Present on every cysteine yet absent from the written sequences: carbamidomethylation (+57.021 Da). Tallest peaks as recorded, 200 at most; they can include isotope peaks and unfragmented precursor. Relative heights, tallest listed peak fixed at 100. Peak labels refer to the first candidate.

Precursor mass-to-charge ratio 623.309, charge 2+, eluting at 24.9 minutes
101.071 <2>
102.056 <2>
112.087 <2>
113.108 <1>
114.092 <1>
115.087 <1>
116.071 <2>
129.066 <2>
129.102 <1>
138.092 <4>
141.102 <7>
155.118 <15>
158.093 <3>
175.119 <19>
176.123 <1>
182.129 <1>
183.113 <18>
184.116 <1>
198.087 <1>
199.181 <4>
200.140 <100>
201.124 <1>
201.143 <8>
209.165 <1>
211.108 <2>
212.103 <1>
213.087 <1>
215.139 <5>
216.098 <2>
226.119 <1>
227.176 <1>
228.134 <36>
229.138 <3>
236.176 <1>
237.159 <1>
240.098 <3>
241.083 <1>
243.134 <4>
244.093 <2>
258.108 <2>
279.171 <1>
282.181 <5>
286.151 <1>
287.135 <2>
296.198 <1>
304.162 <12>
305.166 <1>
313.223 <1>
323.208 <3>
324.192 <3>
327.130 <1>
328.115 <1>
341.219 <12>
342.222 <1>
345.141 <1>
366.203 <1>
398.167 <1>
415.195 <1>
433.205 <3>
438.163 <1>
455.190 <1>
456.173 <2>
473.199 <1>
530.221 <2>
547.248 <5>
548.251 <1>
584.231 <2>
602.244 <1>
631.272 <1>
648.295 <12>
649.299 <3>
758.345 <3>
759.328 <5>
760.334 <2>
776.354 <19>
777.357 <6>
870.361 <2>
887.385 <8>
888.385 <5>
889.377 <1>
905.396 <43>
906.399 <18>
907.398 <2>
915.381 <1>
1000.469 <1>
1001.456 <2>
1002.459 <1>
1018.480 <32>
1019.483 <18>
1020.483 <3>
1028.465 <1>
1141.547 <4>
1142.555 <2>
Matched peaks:
- Imm-Q, 101.071
- Imm-E, 102.056
- Imm-R-NH3, 112.087
- y1-NH3, 158.093
- y1, 175.119
- y1 13C, 176.123
- internal TN-H2O, 198.087
- internal LI-CO, 199.181
- a2, 200.140
- a2 13C, 201.143
- b2-NH3, 211.108
- internal IE-CO, 215.139
- internal TN, 216.098
- internal LI, 227.176
- b2, 228.134
- b2 13C, 229.138
- internal EQ-H2O, 240.098
- internal IE, 243.134
- internal NE, 244.093
- internal EQ, 258.108
- y2-H2O, 286.151
- y2-NH3, 287.135
- y2, 304.162
- y2 13C, 305.166
- a3, 313.223
- b3-H2O, 323.208
- b3-NH3, 324.192
- internal TNE-H2O, 327.130
- b3, 341.219
- b3 13C, 342.222
- internal TNE, 345.141
- y3-H2O, 415.195
- y3, 433.205
- internal EQTN, 473.199
- y4-NH3, 530.221
- y4, 547.248
- y4 13C, 548.251
- y5-NH3, 631.272
- y5, 648.295
- y5 13C, 649.299
- y6-H2O, 758.345
- y6-NH3, 759.328
- y6-NH3 13C, 760.334
- y6, 776.354
- y6 13C, 777.357
- y7-H2O, 887.385
- y7-H2O 13C, 888.385
- y7, 905.396
- y7 13C, 906.399
- y7 13C2, 907.398
- y8-H2O, 1000.469
- y8-NH3, 1001.456
- y8-NH3 13C, 1002.459
- y8, 1018.480
- y8 13C, 1019.483
- y8 13C2, 1020.483
ID: NLIEQTNEER - 99%
Modifications: none | Molecular formula: C50H84N16O21 | Calculated monoisotopic mass: 1244.5997 Da | Intensity explained: 83% | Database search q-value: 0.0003 | Protein: Clusterin (CLU, Q29482) | Location: 57-66 | Species: Equus caballus | Stretches of unproven order: N1-L2

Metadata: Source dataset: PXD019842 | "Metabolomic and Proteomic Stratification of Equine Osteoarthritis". In terms of species, the sample is from Equus caballus. Sample details: material: synovial fluid; extract: native (no depletion). Protein digestion was performed with trypsin. The mass spectrometer was Q Exactive.